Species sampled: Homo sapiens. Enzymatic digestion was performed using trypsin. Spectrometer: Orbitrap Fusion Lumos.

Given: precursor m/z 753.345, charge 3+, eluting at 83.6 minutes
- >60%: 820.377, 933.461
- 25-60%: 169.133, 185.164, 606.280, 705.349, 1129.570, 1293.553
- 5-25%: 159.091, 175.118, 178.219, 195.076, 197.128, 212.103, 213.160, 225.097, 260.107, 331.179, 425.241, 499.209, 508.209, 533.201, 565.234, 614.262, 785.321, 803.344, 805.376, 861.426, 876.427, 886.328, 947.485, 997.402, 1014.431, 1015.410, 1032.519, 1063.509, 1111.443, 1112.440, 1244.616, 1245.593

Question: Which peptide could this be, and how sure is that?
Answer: NPDSHGYDKDPVLDVWNMR
ID confidence: 0.99

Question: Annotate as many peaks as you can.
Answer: 159.091 (Imm-W), 169.133 (internal-PV-CO), 175.118 (y1), 185.164 (internal-VL-CO), 195.076 (b2-NH3), 197.128 (internal-PV), 212.103 (b2), 213.160 (internal-VL), 225.097 (internal-SH), 425.241 (internal-DPVL), 499.209 (b9-NH3^2+), 533.201 (b5-H2O), 565.234 (b10^2+), 606.280 (y4), 705.349 (y5), 803.344 (y6-NH3), 820.377 (y6), 886.328 (b8), 933.461 (y7), 997.402 (b9-NH3), 1014.431 (b9), 1032.519 (y8), 1063.509 (y18-H2O^2+), 1111.443 (b10-H2O), 1112.440 (b10-NH3), 1129.570 (y9), 1244.616 (y10)

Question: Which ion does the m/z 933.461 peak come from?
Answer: The peak at m/z 933.461 is assigned to y7, which represents the last 7 residues (LDVWNMR), charge 1+.

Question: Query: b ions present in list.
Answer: b2, b8, b9 and b10.